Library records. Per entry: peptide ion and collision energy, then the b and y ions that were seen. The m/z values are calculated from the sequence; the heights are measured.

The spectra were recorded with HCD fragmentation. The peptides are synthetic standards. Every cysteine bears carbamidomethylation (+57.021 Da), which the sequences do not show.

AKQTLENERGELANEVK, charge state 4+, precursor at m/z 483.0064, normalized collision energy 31
```
#1 mz=147.113 height=86 id=y1
#2 mz=200.139 height=37 id=b2
#3 mz=246.181 height=15 id=y2
#4 mz=280.656 height=4 id=y5^2
#5 mz=328.198 height=8 id=b3
#6 mz=336.190 height=11 id=b6^2
#7 mz=339.189 height=27 id=y9^3
#8 mz=375.224 height=8 id=y3
#9 mz=429.246 height=44 id=b4
#10 mz=457.241 height=2 id=b12^3
#11 mz=489.267 height=42 id=y4
#12 mz=508.280 height=22 id=y9^2
#13 mz=542.330 height=10 id=b5
#14 mz=560.304 height=28 id=y5
#15 mz=572.801 height=32 id=y10^2
#16 mz=619.994 height=18 id=y16^3
#17 mz=628.815 height=53 id=b11^2
#18 mz=629.823 height=44 id=y11^2
#19 mz=671.372 height=6 id=b6
#20 mz=694.344 height=100 id=y12^2
#21 mz=720.876 height=7 id=b13^2
#22 mz=859.452 height=5 id=y8
#23 mz=865.439 height=3 id=y15^2
#24 mz=1015.553 height=4 id=y9
```

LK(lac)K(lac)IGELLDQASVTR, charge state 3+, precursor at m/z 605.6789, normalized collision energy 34
```
#1 mz=157.607 height=2 id=b2^2
#2 mz=175.119 height=34 id=y1
#3 mz=276.167 height=14 id=y2
#4 mz=314.207 height=24 id=b2
#5 mz=342.718 height=4 id=b5^2
#6 mz=375.235 height=11 id=y3
#7 mz=407.239 height=8 id=b6^2
#8 mz=445.241 height=3 id=y8^2
#9 mz=462.267 height=57 id=y4
#10 mz=463.781 height=4 id=b7^2
#11 mz=514.324 height=47 id=b3
#12 mz=533.304 height=65 id=y5
#13 mz=627.408 height=24 id=b4
#14 mz=661.363 height=56 id=y6
#15 mz=684.429 height=7 id=b5
#16 mz=776.390 height=100 id=y7
#17 mz=813.472 height=51 id=b6
#18 mz=889.474 height=40 id=y8
#19 mz=926.556 height=34 id=b7
#20 mz=1002.558 height=5 id=y9
#21 mz=1039.640 height=9 id=b8
```

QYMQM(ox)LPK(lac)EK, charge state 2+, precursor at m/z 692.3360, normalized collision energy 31
```
#1 mz=147.113 height=12 id=y1
#2 mz=276.155 height=13 id=y2
#3 mz=292.129 height=19 id=b2
#4 mz=417.225 height=2 id=y6^2
#5 mz=423.170 height=17 id=b3
#6 mz=476.271 height=12 id=y3
#7 mz=481.255 height=3 id=y7^2
#8 mz=546.775 height=1 id=y8^2
#9 mz=573.324 height=100 id=y4
#10 mz=619.283 height=2 id=b9^2
#11 mz=686.408 height=24 id=y5
#12 mz=698.264 height=1 id=b5
#13 mz=811.348 height=4 id=b6
#14 mz=833.444 height=17 id=y6
#15 mz=961.502 height=13 id=y7
#16 mz=1092.543 height=13 id=y8
#17 mz=1255.606 height=2 id=y9
```

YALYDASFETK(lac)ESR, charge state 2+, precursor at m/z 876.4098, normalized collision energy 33
```
#1 mz=175.119 height=100 id=y1
#2 mz=235.108 height=67 id=b2
#3 mz=262.151 height=15 id=y2
#4 mz=348.192 height=26 id=b3
#5 mz=692.357 height=21 id=y5
#6 mz=789.354 height=35 id=b13^2
#7 mz=821.400 height=35 id=y6
#8 mz=1055.500 height=56 id=y8
#9 mz=1126.537 height=37 id=y9
#10 mz=1241.564 height=71 id=y10
#11 mz=1404.628 height=51 id=y11
```

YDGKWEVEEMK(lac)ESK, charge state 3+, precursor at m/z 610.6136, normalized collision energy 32
```
#1 mz=147.113 height=50 id=y1
#2 mz=234.145 height=100 id=y2
#3 mz=279.098 height=48 id=b2
#4 mz=282.155 height=8 id=y4^2
#5 mz=336.119 height=6 id=b3
#6 mz=347.676 height=7 id=y5^2
#7 mz=363.187 height=36 id=y3
#8 mz=390.172 height=8 id=b6^2
#9 mz=464.214 height=3 id=b4
#10 mz=504.227 height=3 id=b8^2
#11 mz=563.304 height=71 id=y4
#12 mz=568.748 height=10 id=b9^2
#13 mz=634.269 height=1 id=b10^2
#14 mz=650.293 height=12 id=b5
#15 mz=694.344 height=84 id=y5
#16 mz=734.327 height=3 id=b11^2
#17 mz=747.861 height=18 id=y11^2
#18 mz=776.372 height=42 id=y12^2
#19 mz=779.336 height=86 id=b6
#20 mz=823.387 height=81 id=y6
#21 mz=833.885 height=82 id=y13^2
#22 mz=878.404 height=30 id=b7
#23 mz=952.429 height=74 id=y7
#24 mz=1007.447 height=3 id=b8
#25 mz=1051.498 height=28 id=y8
#26 mz=1136.490 height=11 id=b9
#27 mz=1180.540 height=10 id=y9
#28 mz=1267.530 height=2 id=b10
#29 mz=1366.620 height=28 id=y10
```

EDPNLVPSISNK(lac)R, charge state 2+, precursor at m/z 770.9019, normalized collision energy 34
```
#1 mz=175.119 height=3 id=y1
#2 mz=245.077 height=1 id=b2
#3 mz=342.130 height=1 id=b3
#4 mz=375.235 height=1 id=y2
#5 mz=437.243 height=2 id=y7^2
#6 mz=456.173 height=3 id=b4
#7 mz=489.278 height=1 id=y3
#8 mz=569.257 height=9 id=b5
#9 mz=576.310 height=3 id=y4
#10 mz=648.867 height=1 id=y11^2
#11 mz=668.325 height=5 id=b6
#12 mz=689.394 height=1 id=y5
#13 mz=776.426 height=2 id=y6
#14 mz=873.479 height=100 id=y7
#15 mz=972.547 height=17 id=y8
#16 mz=1085.631 height=3 id=y9
#17 mz=1199.674 height=1 id=y10
#18 mz=1296.727 height=1 id=y11
```

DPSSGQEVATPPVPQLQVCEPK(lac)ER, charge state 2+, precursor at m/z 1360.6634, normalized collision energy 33
```
#1 mz=175.119 height=25 id=y1
#2 mz=572.231 height=69 id=b6
#3 mz=601.330 height=66 id=y4
#4 mz=701.274 height=100 id=b7
#5 mz=800.342 height=90 id=b8
#6 mz=871.379 height=32 id=b9
#7 mz=972.427 height=96 id=b10
```

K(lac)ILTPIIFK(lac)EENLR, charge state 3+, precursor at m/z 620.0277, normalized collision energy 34
```
#1 mz=175.119 height=31 id=y1
#2 mz=288.203 height=11 id=y2
#3 mz=314.207 height=29 id=b2
#4 mz=402.246 height=17 id=y3
#5 mz=427.292 height=20 id=b3
#6 mz=430.727 height=8 id=y6^2
#7 mz=504.261 height=10 id=y7^2
#8 mz=528.339 height=41 id=b4
#9 mz=531.289 height=40 id=y4
#10 mz=625.392 height=11 id=b5
#11 mz=660.331 height=92 id=y5
#12 mz=738.476 height=34 id=b6
#13 mz=851.560 height=9 id=b7
#14 mz=860.447 height=72 id=y6
#15 mz=1007.516 height=100 id=y7
#16 mz=1120.600 height=23 id=y8
#17 mz=1330.737 height=3 id=y10
```